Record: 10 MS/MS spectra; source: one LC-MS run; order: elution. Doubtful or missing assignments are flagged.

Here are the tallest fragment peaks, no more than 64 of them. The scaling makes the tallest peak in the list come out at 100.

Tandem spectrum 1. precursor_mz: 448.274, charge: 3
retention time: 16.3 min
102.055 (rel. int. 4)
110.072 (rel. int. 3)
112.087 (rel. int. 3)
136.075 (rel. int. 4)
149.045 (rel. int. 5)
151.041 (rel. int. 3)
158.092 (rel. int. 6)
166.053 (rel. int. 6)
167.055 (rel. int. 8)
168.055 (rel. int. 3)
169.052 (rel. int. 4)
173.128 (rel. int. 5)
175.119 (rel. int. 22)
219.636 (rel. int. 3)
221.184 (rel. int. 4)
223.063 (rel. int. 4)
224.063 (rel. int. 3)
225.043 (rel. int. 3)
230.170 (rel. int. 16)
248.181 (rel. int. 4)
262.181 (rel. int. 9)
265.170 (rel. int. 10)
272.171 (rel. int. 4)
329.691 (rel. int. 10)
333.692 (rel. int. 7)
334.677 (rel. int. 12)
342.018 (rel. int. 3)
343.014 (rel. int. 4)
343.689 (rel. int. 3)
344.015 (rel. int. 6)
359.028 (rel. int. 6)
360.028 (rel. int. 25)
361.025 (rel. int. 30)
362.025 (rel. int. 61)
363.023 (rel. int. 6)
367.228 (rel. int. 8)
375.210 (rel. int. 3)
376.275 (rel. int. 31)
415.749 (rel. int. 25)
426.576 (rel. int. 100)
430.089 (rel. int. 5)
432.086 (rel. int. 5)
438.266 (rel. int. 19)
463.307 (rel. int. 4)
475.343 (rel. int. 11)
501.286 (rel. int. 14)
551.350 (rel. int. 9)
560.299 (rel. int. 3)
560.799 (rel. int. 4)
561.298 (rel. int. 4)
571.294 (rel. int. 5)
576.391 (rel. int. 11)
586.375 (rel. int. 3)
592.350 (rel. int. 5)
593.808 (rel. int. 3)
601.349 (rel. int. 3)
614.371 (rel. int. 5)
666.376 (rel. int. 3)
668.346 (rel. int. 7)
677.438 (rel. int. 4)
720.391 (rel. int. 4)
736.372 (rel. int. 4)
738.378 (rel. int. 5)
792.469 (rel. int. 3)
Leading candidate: (tmt)-HAIN(deam)TTVK(tmt) [0.99]
Fragment annotation:
- y1, 376.275
- y2, 475.343
- y3, 576.391
- y4, 677.438
- y5, 792.469
- b1, 367.228
- b2, 438.266
- b2++, 219.636
- b3, 551.350
- b4, 666.376
- b4++, 333.692
- b5-H2O++, 375.210
- immonium H, 110.072
- intact tag, 230.170

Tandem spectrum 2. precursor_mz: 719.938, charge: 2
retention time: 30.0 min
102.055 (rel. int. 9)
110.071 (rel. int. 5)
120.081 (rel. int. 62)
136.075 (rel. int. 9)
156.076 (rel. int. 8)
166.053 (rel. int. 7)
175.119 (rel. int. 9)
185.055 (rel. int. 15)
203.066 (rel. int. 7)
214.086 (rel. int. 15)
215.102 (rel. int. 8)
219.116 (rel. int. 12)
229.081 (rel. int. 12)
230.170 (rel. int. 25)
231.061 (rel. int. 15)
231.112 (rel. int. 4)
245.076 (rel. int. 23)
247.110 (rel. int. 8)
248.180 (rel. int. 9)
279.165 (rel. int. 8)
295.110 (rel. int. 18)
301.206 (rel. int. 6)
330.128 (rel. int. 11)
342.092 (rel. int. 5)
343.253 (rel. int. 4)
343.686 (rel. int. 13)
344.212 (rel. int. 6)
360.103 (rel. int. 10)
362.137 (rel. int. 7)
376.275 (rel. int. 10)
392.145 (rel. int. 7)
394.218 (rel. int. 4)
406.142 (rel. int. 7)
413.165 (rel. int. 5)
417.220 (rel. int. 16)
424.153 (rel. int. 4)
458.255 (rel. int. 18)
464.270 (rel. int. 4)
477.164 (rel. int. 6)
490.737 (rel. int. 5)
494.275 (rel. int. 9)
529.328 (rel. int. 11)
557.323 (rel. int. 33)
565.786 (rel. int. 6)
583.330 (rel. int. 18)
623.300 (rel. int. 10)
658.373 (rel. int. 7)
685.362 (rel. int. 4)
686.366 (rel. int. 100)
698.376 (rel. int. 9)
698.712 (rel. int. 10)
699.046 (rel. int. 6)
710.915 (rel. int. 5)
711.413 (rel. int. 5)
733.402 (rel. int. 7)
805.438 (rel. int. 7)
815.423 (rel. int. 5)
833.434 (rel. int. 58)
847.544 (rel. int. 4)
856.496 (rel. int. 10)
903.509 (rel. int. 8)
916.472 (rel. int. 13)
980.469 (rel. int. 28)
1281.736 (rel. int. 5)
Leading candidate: (tmt)-AYQGVTTLK(tmt) [0.30]
Fragment annotation:
- y1, 376.275
- y6, 847.544
- b1, 301.206
- b2, 464.270
- precursor-NH3++, 711.413
- immonium Y, 136.075
- intact tag, 230.170

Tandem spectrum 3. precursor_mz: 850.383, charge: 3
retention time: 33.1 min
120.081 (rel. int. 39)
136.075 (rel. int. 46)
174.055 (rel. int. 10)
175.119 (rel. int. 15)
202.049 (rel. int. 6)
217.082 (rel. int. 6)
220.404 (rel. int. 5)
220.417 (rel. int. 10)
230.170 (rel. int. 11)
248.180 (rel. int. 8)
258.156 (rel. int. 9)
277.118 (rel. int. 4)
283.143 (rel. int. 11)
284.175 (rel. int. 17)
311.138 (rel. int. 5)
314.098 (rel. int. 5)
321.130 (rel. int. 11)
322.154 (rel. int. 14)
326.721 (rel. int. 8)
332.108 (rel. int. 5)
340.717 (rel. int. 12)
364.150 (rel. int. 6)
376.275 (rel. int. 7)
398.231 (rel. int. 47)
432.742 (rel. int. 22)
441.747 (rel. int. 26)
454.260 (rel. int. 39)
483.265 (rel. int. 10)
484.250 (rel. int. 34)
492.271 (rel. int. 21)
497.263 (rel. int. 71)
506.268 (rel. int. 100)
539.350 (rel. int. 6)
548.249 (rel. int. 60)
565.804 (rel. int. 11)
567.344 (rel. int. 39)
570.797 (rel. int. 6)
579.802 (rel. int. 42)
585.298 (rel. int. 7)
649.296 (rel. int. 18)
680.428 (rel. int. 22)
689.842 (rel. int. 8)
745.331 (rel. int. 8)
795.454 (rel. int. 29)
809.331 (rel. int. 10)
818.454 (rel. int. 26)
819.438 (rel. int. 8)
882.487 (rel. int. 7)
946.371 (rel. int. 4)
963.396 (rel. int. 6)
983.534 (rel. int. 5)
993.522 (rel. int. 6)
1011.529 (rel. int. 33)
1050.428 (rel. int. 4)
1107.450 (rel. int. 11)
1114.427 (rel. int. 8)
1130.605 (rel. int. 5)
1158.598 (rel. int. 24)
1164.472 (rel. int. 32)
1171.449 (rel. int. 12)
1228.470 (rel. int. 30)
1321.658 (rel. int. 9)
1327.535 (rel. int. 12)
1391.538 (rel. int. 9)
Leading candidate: (tmt)-SHIIDSEFYGGSW(diox)C(cam)TPEM(ox)R [0.90]
Fragment annotation:
- y1, 175.119
- y2, 322.154
- y4, 548.249
- y5, 649.296
- y6, 809.331
- y8, 1114.427
- y9, 1171.449
- y10, 1228.470
- y11, 1391.538
- b2, 454.260
- b3, 567.344
- b3++, 284.175
- b4, 680.428
- b4++, 340.717
- b5, 795.454
- b5++, 398.231
- b6, 882.487
- b6++, 441.747
- b7, 1011.529
- b7++, 506.268
- b8, 1158.598
- b8++, 579.802
- b9, 1321.658
- b10++, 689.842
- y2-CH4SO, 258.156
- y4-CH4SO, 484.250
- y5-CH4SO, 585.298
- y6-CH4SO, 745.331
- y7-CH4SO, 963.396
- y8-CH4SO, 1050.428
- y9-CH4SO, 1107.450
- y10-CH4SO, 1164.472
- y11-CH4SO, 1327.535
- b6-H2O++, 432.742
- b7-H2O, 993.522
- b7-H2O++, 497.263
- b8-H2O++, 570.797
- a3, 539.350
- a7, 983.534
- a8, 1130.605
- internal SE, 217.082
- internal EF, 277.118
- internal FY-CO, 283.143
- internal FY, 311.138
- internal DSE-H2O, 314.098
- internal DSE, 332.108
- internal SEF, 364.150
- immonium F, 120.081
- immonium Y, 136.075
- intact tag, 230.170

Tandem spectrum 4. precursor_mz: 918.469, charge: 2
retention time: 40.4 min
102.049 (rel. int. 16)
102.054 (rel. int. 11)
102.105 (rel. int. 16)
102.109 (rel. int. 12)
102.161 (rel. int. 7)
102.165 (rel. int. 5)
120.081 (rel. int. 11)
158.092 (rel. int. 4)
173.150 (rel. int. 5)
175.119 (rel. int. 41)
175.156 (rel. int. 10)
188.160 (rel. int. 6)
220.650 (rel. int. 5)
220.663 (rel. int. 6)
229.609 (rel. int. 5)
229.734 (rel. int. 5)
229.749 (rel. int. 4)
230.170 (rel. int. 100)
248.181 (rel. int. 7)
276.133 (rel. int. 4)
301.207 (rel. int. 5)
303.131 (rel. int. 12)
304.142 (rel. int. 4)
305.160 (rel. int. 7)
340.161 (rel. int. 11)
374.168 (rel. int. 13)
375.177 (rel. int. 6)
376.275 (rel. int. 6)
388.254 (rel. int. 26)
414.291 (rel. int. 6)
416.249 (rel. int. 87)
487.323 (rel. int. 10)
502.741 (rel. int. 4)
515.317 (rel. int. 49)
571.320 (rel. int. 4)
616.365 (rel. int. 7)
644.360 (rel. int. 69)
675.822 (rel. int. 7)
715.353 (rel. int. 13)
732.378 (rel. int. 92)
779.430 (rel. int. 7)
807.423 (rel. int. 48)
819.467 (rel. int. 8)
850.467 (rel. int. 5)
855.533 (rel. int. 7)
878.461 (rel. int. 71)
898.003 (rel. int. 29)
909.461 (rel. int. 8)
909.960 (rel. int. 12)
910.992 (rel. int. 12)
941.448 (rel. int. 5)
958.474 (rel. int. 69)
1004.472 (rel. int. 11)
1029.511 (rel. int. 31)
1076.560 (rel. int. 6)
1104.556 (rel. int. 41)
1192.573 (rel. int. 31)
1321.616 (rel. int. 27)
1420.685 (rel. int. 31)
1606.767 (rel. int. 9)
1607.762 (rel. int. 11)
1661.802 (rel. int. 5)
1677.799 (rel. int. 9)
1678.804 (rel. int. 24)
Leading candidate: (tmt)-WVEYAPEPGGQAFR [0.99]
Fragment annotation:
- y1, 175.119
- y7, 732.378
- y9, 958.474
- y10, 1029.511
- y11, 1192.573
- y12, 1321.616
- y13, 1420.685
- b1, 416.249
- b2, 515.317
- b3, 644.360
- b4, 807.423
- b5, 878.461
- b7, 1104.556
- b13, 1661.802
- y1-NH3, 158.092
- y2-NH3, 305.160
- y7-NH3, 715.353
- y9-NH3, 941.448
- a1, 388.254
- a2, 487.323
- a3, 616.365
- a4, 779.430
- a5, 850.467
- a7, 1076.560
- precursor-H2O++, 909.461
- precursor-NH3++, 909.960
- internal PGGQ, 340.161
- immonium E, 102.054
- immonium F, 120.081
- intact tag, 230.170

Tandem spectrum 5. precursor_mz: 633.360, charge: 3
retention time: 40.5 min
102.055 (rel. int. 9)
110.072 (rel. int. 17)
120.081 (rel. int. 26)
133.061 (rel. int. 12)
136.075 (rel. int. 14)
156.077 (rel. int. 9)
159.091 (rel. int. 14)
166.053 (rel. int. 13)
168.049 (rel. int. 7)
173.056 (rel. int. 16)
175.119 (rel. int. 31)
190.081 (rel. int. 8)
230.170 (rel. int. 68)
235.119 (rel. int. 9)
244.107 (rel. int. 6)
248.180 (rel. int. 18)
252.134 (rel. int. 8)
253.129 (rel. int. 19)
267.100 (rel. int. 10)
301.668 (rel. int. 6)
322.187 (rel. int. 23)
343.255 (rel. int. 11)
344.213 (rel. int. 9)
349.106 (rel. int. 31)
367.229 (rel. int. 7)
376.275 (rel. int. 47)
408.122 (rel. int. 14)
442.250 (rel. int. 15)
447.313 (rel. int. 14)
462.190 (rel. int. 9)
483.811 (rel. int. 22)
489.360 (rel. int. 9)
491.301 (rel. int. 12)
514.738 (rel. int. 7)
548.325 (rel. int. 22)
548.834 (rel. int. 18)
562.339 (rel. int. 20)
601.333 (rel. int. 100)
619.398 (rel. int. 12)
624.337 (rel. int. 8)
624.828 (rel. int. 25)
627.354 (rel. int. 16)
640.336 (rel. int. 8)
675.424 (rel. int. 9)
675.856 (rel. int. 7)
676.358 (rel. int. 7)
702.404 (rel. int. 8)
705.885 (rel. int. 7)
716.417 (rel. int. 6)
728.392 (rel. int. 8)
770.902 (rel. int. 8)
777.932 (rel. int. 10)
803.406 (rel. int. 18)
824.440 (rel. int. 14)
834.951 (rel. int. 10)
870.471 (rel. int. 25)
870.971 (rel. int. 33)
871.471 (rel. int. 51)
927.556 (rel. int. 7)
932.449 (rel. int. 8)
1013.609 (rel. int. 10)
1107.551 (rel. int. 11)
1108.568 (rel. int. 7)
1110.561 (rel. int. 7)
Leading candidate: no reliable match

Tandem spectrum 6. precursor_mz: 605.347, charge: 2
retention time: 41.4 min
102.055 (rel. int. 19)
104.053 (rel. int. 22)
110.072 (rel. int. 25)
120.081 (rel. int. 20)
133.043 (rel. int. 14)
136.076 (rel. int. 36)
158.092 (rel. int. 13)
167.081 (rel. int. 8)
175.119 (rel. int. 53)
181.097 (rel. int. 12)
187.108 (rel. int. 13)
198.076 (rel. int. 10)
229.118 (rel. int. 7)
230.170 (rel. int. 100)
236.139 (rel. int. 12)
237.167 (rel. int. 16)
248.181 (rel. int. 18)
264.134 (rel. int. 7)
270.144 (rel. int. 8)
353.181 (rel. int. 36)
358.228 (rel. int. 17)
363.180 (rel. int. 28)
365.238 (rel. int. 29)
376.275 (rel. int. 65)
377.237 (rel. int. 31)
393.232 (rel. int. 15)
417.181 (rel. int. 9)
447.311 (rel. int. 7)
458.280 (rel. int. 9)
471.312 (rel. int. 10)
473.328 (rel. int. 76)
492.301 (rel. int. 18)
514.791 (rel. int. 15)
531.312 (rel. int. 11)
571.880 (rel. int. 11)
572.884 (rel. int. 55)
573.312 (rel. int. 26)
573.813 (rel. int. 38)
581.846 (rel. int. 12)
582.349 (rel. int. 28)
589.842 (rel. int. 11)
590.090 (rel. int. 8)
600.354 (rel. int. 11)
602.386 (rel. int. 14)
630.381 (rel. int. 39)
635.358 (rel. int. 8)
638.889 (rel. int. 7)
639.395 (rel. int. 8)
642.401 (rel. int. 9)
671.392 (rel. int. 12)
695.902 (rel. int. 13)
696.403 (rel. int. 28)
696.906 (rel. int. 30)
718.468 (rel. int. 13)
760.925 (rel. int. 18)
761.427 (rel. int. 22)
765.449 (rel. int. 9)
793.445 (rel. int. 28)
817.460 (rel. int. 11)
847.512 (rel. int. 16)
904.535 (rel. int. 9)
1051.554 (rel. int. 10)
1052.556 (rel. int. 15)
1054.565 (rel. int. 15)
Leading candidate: (tmt)-YVLLEGMR [0.99]
Fragment annotation:
- y1, 175.119
- y3, 363.180
- y7, 817.460
- b1, 393.232
- b2, 492.301
- b4, 718.468
- b5, 847.512
- b6, 904.535
- y1-NH3, 158.092
- a1, 365.238
- immonium E, 102.055
- immonium M, 104.053
- immonium Y, 136.076
- intact tag, 230.170

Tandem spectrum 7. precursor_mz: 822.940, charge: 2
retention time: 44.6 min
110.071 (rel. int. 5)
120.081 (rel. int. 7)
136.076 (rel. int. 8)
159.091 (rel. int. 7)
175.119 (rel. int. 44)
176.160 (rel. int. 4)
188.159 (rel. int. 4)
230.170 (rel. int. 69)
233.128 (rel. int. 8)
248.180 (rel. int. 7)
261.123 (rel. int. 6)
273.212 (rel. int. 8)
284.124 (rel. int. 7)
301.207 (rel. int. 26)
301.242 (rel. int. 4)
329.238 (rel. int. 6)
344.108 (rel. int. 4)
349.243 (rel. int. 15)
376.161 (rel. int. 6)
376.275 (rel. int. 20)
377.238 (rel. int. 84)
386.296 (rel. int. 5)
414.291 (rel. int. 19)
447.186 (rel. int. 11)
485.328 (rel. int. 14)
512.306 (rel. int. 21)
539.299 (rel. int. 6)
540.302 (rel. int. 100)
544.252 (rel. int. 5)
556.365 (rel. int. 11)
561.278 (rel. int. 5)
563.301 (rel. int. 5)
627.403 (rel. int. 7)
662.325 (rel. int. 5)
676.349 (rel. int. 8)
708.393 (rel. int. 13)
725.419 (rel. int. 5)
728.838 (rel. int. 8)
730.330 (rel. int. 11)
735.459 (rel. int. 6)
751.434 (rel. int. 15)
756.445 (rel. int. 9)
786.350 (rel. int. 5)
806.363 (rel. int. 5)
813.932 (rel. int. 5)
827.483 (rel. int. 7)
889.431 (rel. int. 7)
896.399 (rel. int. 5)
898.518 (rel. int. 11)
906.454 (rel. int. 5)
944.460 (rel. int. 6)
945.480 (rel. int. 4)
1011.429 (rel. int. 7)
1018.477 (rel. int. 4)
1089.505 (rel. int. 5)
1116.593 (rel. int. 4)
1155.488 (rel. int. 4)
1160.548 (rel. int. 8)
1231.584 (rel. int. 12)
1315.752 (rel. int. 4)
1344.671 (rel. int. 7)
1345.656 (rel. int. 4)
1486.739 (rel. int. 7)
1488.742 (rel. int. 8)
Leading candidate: (tmt)-AIAAAEAAWPAW(diox)R [0.90]
Fragment annotation:
- y1, 175.119
- y4, 561.278
- y7, 889.431
- y8, 1018.477
- y9, 1089.505
- y10, 1160.548
- y11, 1231.584
- y12, 1344.671
- b1, 301.207
- b2, 414.291
- b3, 485.328
- b4, 556.365
- b5, 627.403
- b6, 756.445
- b7, 827.483
- b8, 898.518
- y2-NH3, 376.161
- y4-NH3, 544.252
- y5-NH3, 730.330
- a1, 273.212
- a2, 386.296
- precursor-H2O++, 813.932
- immonium W, 159.091
- intact tag, 230.170

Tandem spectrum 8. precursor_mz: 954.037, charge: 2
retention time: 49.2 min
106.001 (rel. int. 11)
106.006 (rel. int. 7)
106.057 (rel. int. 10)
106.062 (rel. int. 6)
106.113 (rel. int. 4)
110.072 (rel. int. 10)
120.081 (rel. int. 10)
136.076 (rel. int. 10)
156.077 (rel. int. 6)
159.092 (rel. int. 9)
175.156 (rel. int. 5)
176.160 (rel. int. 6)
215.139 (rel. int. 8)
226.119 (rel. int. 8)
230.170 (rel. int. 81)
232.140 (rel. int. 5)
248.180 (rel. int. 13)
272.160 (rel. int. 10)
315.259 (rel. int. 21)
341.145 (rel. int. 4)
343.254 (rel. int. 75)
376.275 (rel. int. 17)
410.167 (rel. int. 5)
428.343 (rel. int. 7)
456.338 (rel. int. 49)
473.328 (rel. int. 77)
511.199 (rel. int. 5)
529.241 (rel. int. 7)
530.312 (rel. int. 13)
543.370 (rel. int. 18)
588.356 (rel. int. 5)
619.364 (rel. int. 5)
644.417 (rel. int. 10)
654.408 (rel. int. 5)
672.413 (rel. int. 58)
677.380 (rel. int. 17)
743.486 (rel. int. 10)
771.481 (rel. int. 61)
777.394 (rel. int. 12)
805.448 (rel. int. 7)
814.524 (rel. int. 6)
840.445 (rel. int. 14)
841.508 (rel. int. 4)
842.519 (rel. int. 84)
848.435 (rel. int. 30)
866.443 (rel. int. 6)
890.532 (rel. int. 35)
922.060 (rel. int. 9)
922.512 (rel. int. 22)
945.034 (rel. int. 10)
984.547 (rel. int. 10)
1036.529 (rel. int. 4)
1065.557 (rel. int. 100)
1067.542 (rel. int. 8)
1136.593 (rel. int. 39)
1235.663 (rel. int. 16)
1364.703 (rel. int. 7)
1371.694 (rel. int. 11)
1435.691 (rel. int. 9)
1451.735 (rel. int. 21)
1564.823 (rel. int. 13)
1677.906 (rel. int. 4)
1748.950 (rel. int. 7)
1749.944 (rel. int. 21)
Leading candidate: (tmt)-LISEVAPQYFD(-h2o)GK(tmt) [0.90]
Fragment annotation:
- y1, 376.275
- y3, 530.312
- y4, 677.380
- y5, 840.445
- y7, 1065.557
- y8, 1136.593
- y9, 1235.663
- y10, 1364.703
- y11, 1451.735
- y12, 1564.823
- b1, 343.254
- b2, 456.338
- b3, 543.370
- b4, 672.413
- b5, 771.481
- b6, 842.519
- b4-H2O, 654.408
- a1, 315.259
- a2, 428.343
- a4, 644.417
- a5, 743.486
- a6, 814.524
- precursor-H2O++, 945.034
- internal PQ, 226.119
- immonium F, 120.081
- immonium Y, 136.076
- intact tag, 230.170

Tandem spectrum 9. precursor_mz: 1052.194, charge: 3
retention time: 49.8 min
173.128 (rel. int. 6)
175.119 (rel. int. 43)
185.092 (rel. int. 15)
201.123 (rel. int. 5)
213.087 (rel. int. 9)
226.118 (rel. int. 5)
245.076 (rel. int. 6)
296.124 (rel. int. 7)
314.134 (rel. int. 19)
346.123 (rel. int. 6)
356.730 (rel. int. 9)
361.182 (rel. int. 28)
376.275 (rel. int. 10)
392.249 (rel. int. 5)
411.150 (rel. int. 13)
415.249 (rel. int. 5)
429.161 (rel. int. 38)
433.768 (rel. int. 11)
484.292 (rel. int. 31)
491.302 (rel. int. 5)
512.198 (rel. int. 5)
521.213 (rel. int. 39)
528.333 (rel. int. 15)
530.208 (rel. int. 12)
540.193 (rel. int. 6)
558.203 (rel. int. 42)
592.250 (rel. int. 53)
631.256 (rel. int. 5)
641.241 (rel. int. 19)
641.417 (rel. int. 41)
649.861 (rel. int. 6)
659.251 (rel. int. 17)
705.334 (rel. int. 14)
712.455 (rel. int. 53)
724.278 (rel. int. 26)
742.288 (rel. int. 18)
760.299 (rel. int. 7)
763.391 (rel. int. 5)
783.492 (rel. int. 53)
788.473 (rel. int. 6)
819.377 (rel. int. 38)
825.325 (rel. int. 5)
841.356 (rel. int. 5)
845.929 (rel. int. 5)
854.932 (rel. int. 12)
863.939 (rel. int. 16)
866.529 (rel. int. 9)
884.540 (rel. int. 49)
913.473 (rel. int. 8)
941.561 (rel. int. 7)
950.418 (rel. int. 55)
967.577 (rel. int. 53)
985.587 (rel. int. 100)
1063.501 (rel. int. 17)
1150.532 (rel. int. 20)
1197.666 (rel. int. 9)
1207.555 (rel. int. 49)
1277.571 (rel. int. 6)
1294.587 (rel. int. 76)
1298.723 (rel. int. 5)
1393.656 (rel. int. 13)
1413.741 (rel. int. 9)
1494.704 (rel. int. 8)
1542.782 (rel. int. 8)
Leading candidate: (tmt)-ANLLAATTP(ox)DTDETTVSGSIMNIAC(cam)GER via the M+1 peak [0.90]
Fragment annotation:
- y1, 175.119
- y3, 361.182
- y4, 521.213
- y5, 592.250
- y6, 705.334
- y7, 819.377
- y8, 950.418
- y9, 1063.501
- y10, 1150.532
- y11, 1207.555
- y12, 1294.587
- y13, 1393.656
- y14, 1494.704
- b2, 415.249
- b3, 528.333
- b4, 641.417
- b5, 712.455
- b6, 783.492
- b7, 884.540
- b8, 985.587
- y12-NH3, 1277.571
- b7-H2O, 866.529
- b8-H2O, 967.577
- internal TV-CO, 173.128
- internal TV, 201.123
- internal DE, 245.076
- internal TDE, 346.123

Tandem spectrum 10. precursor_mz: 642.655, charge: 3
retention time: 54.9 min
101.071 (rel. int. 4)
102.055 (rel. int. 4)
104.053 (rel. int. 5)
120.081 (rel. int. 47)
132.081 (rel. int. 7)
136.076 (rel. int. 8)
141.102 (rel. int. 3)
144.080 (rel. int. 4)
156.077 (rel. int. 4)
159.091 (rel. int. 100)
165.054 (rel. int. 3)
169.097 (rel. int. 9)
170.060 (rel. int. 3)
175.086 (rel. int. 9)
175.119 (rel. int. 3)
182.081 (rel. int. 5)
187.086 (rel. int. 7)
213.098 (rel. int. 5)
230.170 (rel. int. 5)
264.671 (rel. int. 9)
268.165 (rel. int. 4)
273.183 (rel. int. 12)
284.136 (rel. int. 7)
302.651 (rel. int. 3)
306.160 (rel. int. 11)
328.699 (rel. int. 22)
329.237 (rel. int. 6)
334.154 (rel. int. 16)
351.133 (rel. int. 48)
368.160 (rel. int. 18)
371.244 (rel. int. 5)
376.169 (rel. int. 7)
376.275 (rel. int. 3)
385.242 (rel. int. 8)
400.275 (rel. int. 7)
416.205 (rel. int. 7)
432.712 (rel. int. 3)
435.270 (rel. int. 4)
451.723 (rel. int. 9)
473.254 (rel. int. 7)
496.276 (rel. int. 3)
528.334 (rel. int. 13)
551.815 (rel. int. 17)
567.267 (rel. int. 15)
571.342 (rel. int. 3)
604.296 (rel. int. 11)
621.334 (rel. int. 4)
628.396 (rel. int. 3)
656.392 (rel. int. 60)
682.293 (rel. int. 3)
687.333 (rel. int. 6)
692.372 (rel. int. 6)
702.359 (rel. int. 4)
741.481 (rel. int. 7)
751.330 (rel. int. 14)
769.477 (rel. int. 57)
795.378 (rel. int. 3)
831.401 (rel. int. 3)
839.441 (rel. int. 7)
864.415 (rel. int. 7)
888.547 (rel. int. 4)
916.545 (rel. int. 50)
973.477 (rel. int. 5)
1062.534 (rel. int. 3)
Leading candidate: (tmt)-NEMM(ox)LPAVLDPWAGH [0.95]
Fragment annotation:
- y1, 156.077
- y2, 213.098
- y3, 284.136
- y5, 567.267
- y6, 682.293
- y7, 795.378
- y10, 1062.534
- b2, 473.254
- b3, 604.296
- b4, 751.330
- b5, 864.415
- b4-CH4SO, 687.333
- internal PAV, 268.165
- internal PAVLD, 496.276
- immonium E, 102.055
- immonium M, 104.053
- immonium W, 159.091
- intact tag, 230.170

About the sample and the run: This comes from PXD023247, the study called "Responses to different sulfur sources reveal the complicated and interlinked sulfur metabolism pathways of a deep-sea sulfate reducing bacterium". The sample was taken from Oceanidesulfovibrio marinus. Sample conditions: run type: fraction series; strain: CS1; material: cells. Protein cleavage by trypsin. Acquired on Q Exactive Plus with HCD.